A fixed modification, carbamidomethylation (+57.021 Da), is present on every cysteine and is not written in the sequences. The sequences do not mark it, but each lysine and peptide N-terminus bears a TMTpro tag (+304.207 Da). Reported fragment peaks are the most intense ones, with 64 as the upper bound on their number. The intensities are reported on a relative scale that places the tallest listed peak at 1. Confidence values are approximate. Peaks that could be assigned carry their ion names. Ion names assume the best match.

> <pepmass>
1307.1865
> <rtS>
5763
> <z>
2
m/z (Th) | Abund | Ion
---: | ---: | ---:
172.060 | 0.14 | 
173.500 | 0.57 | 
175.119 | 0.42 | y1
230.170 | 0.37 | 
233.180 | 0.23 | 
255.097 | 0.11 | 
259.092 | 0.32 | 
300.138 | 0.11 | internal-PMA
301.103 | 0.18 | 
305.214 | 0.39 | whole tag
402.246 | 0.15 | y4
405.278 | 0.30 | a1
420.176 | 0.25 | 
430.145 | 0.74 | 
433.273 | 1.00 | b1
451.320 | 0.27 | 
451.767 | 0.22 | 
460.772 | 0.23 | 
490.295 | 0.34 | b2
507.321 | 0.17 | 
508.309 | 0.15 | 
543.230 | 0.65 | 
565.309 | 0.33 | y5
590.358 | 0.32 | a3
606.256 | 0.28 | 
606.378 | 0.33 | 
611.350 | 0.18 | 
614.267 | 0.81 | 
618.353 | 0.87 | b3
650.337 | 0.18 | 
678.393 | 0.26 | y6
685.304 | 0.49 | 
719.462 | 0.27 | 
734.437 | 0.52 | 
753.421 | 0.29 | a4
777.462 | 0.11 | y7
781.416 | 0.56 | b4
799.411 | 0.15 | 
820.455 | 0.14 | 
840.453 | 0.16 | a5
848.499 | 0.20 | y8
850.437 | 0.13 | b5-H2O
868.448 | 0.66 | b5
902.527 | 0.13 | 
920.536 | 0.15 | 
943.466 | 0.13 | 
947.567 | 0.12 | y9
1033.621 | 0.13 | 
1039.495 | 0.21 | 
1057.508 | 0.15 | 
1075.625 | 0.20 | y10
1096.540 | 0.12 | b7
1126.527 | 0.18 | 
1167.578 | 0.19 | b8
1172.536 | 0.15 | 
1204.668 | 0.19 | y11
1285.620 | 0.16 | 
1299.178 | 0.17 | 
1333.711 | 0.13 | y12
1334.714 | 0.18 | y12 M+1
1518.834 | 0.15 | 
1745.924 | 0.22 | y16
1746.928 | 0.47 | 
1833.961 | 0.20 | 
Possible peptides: {"QGQYSPMAIEEQVAVIYAGVR": 0.99}
Formula: C110[13C]7H186N28[15N]2O35S; Precursor mass error: -0.3 ppm; Bond coverage: 17 of 20; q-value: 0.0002; Order not shown by the fragments: P6-M7, A18-V20

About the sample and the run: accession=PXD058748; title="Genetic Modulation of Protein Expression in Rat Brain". Organism: Rattus norvegicus. Sample conditions: material: whole brain. The proteins were cleaved with trypsin. Acquired on Orbitrap Fusion with HCD.